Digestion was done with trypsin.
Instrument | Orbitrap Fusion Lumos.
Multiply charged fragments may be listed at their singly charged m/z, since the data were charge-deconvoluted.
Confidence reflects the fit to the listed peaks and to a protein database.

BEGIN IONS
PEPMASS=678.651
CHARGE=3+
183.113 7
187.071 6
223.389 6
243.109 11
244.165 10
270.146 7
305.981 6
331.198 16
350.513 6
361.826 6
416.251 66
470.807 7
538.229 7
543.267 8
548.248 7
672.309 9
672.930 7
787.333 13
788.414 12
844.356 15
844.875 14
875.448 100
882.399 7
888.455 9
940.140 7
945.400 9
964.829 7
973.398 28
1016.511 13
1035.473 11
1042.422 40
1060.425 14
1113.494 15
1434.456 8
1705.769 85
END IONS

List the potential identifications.
- RANSNEDGESVSSIQESPK (confidence 99%)

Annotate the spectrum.
y(8) = 875.448, b(10)-H2O = 1042.422, b(9) = 973.398, y(3) = 331.198, b(8) = 844.356, b(10) = 1060.425, b(7) = 787.333, y(7) = 788.414, y(2) = 244.165, a(9) = 945.400, b(6) = 672.309, b(5) = 543.267, int. GE = 187.071

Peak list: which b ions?
b5, b6, b7, b8, b9 and b10.